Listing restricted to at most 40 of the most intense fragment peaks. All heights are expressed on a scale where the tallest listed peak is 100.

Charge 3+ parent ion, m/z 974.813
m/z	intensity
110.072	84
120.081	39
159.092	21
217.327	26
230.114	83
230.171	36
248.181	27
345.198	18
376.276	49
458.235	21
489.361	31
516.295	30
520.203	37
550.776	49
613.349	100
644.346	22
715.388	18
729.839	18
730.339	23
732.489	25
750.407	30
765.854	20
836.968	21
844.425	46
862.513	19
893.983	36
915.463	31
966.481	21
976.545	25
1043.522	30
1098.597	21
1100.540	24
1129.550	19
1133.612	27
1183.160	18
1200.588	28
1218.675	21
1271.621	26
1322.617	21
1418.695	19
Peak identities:
y4 516.295
y5 613.349
y6 750.407
y8 966.481
y9 1129.550
y10 1200.588
y11 1271.621
y12 1418.695
b4 644.346
b5 715.388
b6 844.425
b7 915.463
b8 1043.522
b9 1100.540
immonium H 110.072
immonium F 120.081
tag ion 230.171
Top candidate: [TMT6plex]-AVEDAEAQGFSGLFAAYTDHPPPFR
Probability: 99%
Share of listed intensity explained: 48%; From protein: Vacuolar protein sorting-associated protein 18 homolog (Vps18, F7F0E9); Protein positions: 235-259; Measured neutral mass: 2921.417 Da

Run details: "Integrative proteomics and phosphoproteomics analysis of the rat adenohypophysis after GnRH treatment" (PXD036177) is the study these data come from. Material from Rattus norvegicus was analysed. Digestion of the proteins employed trypsin. Setup: Q Exactive HF, HCD.